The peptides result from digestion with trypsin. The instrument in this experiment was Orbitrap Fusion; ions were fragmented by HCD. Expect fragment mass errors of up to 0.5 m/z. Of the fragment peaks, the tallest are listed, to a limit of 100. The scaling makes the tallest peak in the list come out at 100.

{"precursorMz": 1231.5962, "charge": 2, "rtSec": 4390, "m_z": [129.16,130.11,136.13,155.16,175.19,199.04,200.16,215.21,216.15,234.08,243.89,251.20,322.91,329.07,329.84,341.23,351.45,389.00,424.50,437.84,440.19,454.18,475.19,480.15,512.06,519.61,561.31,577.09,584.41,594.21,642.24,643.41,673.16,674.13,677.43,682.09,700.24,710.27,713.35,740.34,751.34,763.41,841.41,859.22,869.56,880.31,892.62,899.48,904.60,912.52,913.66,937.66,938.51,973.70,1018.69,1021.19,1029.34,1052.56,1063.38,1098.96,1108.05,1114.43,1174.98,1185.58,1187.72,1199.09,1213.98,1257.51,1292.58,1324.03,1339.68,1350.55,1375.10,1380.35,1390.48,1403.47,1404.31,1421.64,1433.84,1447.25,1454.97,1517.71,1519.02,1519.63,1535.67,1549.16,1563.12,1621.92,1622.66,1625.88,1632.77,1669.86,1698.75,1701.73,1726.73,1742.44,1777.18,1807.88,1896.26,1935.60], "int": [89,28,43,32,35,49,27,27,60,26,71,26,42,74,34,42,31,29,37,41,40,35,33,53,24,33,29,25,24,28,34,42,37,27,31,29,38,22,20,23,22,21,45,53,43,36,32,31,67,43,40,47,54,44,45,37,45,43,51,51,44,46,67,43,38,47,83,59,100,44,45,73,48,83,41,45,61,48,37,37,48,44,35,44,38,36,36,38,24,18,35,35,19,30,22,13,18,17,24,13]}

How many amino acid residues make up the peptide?
25 residues in total.

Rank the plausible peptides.
* SQLYYWSLEGATGGGATSGGATLSK [confident]

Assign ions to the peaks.
- y16, 1292.58
- b3, 329.07
- y20++, 904.60
- b2, 216.15
- y13, 1063.38
- b2-NH3, 199.04
- y17, 1421.64
- b6, 841.41
- Y immonium, 136.13
- y19, 1621.92
- b4-NH3, 475.19
- y10, 892.62
- y2, 234.08
- y20, 1807.88